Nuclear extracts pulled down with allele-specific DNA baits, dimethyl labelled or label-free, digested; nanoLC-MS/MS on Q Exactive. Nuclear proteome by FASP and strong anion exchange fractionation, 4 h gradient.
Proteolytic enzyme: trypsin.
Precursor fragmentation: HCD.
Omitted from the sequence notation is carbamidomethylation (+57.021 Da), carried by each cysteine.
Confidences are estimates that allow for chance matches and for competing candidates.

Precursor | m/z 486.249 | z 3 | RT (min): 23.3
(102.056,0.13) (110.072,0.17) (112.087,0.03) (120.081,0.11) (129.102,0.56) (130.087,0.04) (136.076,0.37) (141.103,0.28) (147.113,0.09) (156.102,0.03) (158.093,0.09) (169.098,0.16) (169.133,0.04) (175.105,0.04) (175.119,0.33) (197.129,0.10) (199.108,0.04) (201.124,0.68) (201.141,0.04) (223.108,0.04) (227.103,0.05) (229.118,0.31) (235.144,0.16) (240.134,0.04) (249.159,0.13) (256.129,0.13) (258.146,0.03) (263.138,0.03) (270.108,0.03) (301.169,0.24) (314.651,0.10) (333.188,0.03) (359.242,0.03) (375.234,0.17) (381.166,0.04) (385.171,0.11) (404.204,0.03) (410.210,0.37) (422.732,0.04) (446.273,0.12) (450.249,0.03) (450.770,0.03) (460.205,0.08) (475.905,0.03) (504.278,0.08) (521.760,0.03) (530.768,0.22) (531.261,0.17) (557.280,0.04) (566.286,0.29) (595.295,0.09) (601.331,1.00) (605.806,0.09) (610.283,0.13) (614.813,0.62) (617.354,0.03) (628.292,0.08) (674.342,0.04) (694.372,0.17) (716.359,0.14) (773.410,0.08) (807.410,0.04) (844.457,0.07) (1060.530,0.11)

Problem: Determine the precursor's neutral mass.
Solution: Take the m/z, subtract 1.00728, multiply what remains by 3, and you get 1455.725 Da.

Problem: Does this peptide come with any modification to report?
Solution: No.

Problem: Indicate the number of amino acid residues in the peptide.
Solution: Length: 13 residues.

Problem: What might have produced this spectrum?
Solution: {"VEPASEKDPESLR": "99%"}

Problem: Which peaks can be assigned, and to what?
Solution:
175.119 → y(1)
375.234 → y(3)
504.278 → y(4)
601.331 → y(5)
301.169 → y(5)^2
716.359 → y(6)
844.457 → y(7)
422.732 → y(7)^2
1060.530 → y(9)
530.768 → y(9)^2
566.286 → y(10)^2
614.813 → y(11)^2
410.210 → y(11)^3
229.118 → b(2)
158.093 → y(1)-NH3
521.760 → y(9)-H2O^2
557.280 → y(10)-H2O^2
605.806 → y(11)-H2O^2
201.124 → a(2)
141.103 → int. PA-CO
169.098 → int. PA
199.108 → int. EP-CO
227.103 → int. EP
240.134 → int. EK-H2O
256.129 → int. PAS
258.146 → int. EK
385.171 → int. EPAS
460.205 → int. SEKD
628.292 → int. PASEKD
102.056 → E immonium
112.087 → R-NH3 immonium